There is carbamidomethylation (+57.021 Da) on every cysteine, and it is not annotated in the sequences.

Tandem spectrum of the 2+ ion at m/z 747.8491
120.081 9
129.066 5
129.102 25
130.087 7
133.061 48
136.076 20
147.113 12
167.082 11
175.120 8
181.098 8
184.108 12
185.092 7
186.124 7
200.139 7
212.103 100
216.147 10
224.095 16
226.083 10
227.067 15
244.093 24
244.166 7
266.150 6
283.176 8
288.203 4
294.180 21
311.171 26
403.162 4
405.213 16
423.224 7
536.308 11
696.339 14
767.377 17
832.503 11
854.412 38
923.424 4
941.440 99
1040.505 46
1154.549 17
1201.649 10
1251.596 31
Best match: DQPNVSSACLEFK
P(correct): 99%
Molecular formula: C63H99N17O23S
Mass error: +1.1 ppm
Matched intensity: 75%
Backbone bonds with an ion: 11 of 12
Protein match: Cartilage intermediate layer protein 1 (Cilp, Q66K08)
Position in protein: 997-1009
Organism: Mus musculus
Residues the ladder does not order: D1-Q2
Peak annotations:
mz,ion
212.103,int. PN
941.440,y8+
1040.505,y9+
854.412,y7+
1251.596,y11+
311.171,int. PNV
129.102,y1-H2O+
244.093,b2+
294.180,y2+
1154.549,y10+
767.377,y6+
405.213,y3-H2O+
227.067,b2-NH3+
696.339,y5+
184.108,int. PN-CO
147.113,y1+
536.308,y4+
226.083,b2-H2O+
120.081,imm(F)
423.224,y3+
130.087,y1-NH3+
403.162,int. CLE
923.424,y8-H2O+

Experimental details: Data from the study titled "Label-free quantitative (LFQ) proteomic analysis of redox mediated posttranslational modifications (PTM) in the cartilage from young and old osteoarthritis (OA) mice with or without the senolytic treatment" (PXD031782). Species of origin: Mus musculus. Sample conditions: strain: C57BL/6; material: knee joint cartilage; health: osteoarthritis (anterior cruciate ligament transection). Proteins were subjected to digestion with trypsin. Acquisition instrument: Q Exactive HF.